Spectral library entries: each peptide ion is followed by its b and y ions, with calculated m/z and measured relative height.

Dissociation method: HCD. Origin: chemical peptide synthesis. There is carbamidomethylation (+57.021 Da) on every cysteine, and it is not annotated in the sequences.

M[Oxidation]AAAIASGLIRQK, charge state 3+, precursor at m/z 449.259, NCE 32
147.11 : 24 "y1"
219.08 : 45 "b2"
272.68 : 10 "y4++"
275.17 : 5 "y2"
290.12 : 22 "b3"
329.22 : 11 "y5++"
357.73 : 25 "y6++"
361.15 : 18 "b4"
401.25 : 56 "y7++"
431.27 : 32 "y3"
436.77 : 77 "y8++"
474.24 : 11 "b5"
493.31 : 38 "y9++"
528.83 : 31 "y10++"
544.36 : 75 "y4"
545.28 : 3 "b6"
564.35 : 25 "y11++"
599.87 : 13 "y12++"
657.44 : 19 "y5"
714.46 : 70 "y6"
801.49 : 100 "y7"
872.53 : 87 "y8"
985.62 : 9 "y9"
1056.65 : 2 "y10"

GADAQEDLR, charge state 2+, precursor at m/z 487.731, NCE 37
129.07 : 84 "b2"
175.12 : 59 "y1"
244.09 : 79 "b3"
288.20 : 100 "y2"
315.13 : 11 "b4"
403.23 : 35 "y3"
532.27 : 72 "y4"
660.33 : 64 "y5"
731.37 : 60 "y6"
846.40 : 50 "y7"

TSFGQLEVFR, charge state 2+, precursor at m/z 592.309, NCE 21
175.12 : 8 "y1"
189.09 : 28 "b2"
322.19 : 16 "y2"
336.16 : 5 "b3"
393.18 : 7 "b4"
396.22 : 3 "y6++"
421.26 : 16 "y3"
424.73 : 1 "y7++"
498.27 : 100 "y8++"
521.24 : 11 "b5"
541.79 : 14 "y9++"
550.30 : 33 "y4"
634.32 : 9 "b6"
663.38 : 38 "y5"
763.36 : 5 "b7"
791.44 : 15 "y6"
848.46 : 58 "y7"
862.43 : 4 "b8"
995.53 : 39 "y8"
1009.50 : 2 "b9"
1082.56 : 2 "y9"

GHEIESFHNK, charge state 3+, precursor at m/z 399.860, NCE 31
147.11 : 53 "y1"
195.09 : 100 "b2"
199.61 : 21 "y3++"
261.16 : 34 "y2"
324.13 : 79 "b3"
381.18 : 38 "y6++"
398.21 : 70 "y3"
437.21 : 43 "b4"
545.28 : 24 "y4"
566.26 : 27 "b5"
632.32 : 62 "y5"
653.29 : 21 "b6"
761.36 : 33 "y6"

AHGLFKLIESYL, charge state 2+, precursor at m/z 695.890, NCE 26
132.10 : 14 "y1"
209.10 : 100 "b2"
266.12 : 18 "b3"
295.17 : 36 "y2"
379.21 : 22 "b4"
548.81 : 28 "b10++"
630.34 : 62 "b11++"
654.37 : 12 "b6"
660.37 : 29 "y11++"
767.46 : 12 "b7"
880.54 : 34 "b8"
1009.58 : 32 "b9"
1012.57 : 23 "y8"
1096.61 : 33 "b10"
1182.68 : 82 "y10"

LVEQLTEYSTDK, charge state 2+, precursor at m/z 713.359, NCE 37
147.11 : 25 "y1"
213.16 : 100 "b2"
262.14 : 42 "y2"
342.20 : 18 "b3"
363.19 : 52 "y3"
422.19 : 1 "y7++"
450.22 : 97 "y4"
470.26 : 10 "b4"
613.28 : 93 "y5"
742.33 : 49 "y6"
843.37 : 92 "y7"
956.46 : 51 "y8"
1084.52 : 13 "y9"
1213.56 : 32 "y10"
1312.63 : 5 "y11"

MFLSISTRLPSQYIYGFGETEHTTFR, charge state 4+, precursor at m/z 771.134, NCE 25
175.12 : 3 "y1"
279.12 : 100 "b2"
322.19 : 1 "y2"
331.17 : 3 "y5++"
392.20 : 28 "b3"
395.70 : 1 "y6++"
423.24 : 3 "y3"
446.22 : 3 "y7++"
468.75 : 6 "b8++"
479.23 : 13 "b4"
482.22 : 1 "y12+++"
510.74 : 2 "y8++"
519.92 : 1 "y13+++"
524.28 : 7 "y4"
525.29 : 3 "b9++"
539.25 : 7 "y9++"
573.82 : 1 "b10++"
592.32 : 3 "b5"
612.79 : 7 "y10++"
641.30 : 21 "y11++"
661.34 : 6 "y5"
678.32 : 7 "y17+++"
679.35 : 3 "b6"
681.37 : 3 "b12++"
716.01 : 1 "y18+++"
722.83 : 35 "y12++"
762.90 : 9 "b13++"
768.05 : 5 "y19+++"
779.37 : 10 "y13++"
790.38 : 3 "y6"
801.73 : 12 "y20+++"
819.44 : 12 "b14++"
830.74 : 62 "y21+++"
860.90 : 8 "y14++"
868.43 : 27 "y22+++"
891.43 : 9 "y7"
897.45 : 69 "y23+++"
924.93 : 1 "y15++"
929.48 : 8 "b16++"
935.14 : 59 "y24+++"
968.45 : 2 "y16++"
984.16 : 11 "y25+++"
1016.97 : 5 "y17++"
1020.47 : 2 "y8"
1049.58 : 5 "b9"
1073.52 : 1 "y18++"
1077.50 : 8 "y9"
1224.56 : 3 "y10"
1233.67 : 1 "b11"
1281.59 : 9 "y11"
1361.72 : 2 "b12"
1444.65 : 6 "y12"
1524.79 : 1 "b13"
1557.73 : 1 "y13"